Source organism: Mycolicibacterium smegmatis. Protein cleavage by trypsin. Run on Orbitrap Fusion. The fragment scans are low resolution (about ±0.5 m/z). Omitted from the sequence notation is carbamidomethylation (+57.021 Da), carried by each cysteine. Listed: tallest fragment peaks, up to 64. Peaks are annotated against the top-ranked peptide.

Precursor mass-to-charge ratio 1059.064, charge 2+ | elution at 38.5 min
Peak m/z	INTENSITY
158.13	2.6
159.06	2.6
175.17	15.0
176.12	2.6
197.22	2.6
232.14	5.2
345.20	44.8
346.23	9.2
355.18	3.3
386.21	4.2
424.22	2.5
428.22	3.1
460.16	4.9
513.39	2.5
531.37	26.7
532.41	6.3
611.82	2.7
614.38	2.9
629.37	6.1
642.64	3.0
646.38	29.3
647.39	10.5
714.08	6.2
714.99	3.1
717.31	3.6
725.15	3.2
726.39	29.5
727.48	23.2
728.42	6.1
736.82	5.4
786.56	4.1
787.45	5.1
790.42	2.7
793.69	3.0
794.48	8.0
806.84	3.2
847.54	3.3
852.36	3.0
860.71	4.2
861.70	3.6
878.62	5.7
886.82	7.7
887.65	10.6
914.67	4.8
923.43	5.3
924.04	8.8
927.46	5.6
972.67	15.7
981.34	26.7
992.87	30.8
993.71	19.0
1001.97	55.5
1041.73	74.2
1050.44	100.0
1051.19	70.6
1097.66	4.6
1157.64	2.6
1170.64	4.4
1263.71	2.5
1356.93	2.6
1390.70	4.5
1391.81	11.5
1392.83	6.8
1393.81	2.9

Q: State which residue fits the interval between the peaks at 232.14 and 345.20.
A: The observed gap, 113.06, agrees with the residue mass of leucine or isoleucine (L/I), 113.08.

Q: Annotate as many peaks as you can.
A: 158.13 y1-NH3; 175.17 y1; 232.14 y2; 345.20 y3; 428.22 b3; 460.16 y4; 513.39 y5-H2O; 531.37 y5; 532.41 y5 M+1; 646.38 y6; 647.39 y6 M+1; 790.42 b7-H2O; 927.46 b8-H2O; 992.87 y18-H2O(2+); 1001.97 y18(2+); 1050.44 prec-H2O(2+); 1356.93 b12

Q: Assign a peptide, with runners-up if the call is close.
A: DRRPVIAHAQLVDDADLGR
Certainty: near certain, 99%

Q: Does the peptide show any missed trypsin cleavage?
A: The chain stayed uncut after R2, which makes 1.

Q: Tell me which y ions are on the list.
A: y1, y2, y3, y4, y5, y6 and y18.